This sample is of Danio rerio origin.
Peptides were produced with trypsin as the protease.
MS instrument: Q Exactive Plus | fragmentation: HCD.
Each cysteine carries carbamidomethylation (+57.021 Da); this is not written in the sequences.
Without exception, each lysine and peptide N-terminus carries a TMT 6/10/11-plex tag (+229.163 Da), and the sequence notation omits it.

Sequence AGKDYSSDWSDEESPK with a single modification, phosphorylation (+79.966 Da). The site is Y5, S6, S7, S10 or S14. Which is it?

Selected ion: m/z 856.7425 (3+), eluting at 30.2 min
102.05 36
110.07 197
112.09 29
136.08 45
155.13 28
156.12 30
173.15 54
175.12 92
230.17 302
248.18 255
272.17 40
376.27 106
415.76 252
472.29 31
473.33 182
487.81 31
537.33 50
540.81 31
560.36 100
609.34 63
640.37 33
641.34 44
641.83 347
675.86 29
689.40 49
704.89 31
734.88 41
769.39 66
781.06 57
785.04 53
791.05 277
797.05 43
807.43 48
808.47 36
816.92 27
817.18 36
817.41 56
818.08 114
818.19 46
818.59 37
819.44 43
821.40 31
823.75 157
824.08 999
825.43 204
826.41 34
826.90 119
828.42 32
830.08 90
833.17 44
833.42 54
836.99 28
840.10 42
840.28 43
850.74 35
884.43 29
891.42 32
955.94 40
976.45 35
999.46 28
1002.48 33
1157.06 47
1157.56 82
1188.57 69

The evidence from b8(2+) at 641.83 and b9(2+) at 734.88 fits S10 and not S7. Ion(s) b6(2+) at 540.81, b8(2+) at 641.83 and b9(2+) at 734.88: match for S10, no match for S6. Localization to S10 is in line with y3 at 560.36 and y4 at 689.40; localization to S14 is not. The modification resides on S10; written in full, AGKDYSSDWS[+79.9663]DEESPK.

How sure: very high, 99%
Assigned peaks: 102.05 immonium E | 136.08 immonium Y | 230.17 cleaved tag | 272.17 y3-NH3(2+) | 376.27 y1 | 415.76 b4(2+) | 473.33 y2 | 540.81 b6(2+) | 560.36 y3 | 641.83 b8(2+) | 689.40 y4 | 734.88 b9(2+) | 769.39 b10-H3PO4(2+) | 824.08 prec-H3PO4(3+) | 826.90 b11-H3PO4(2+) | 850.74 prec-H2O(3+) | 891.42 b12-H3PO4(2+) | 955.94 b13-H3PO4(2+) | 999.46 b14-H3PO4(2+) | 1002.48 y7-H3PO4 | 1188.57 y8-H3PO4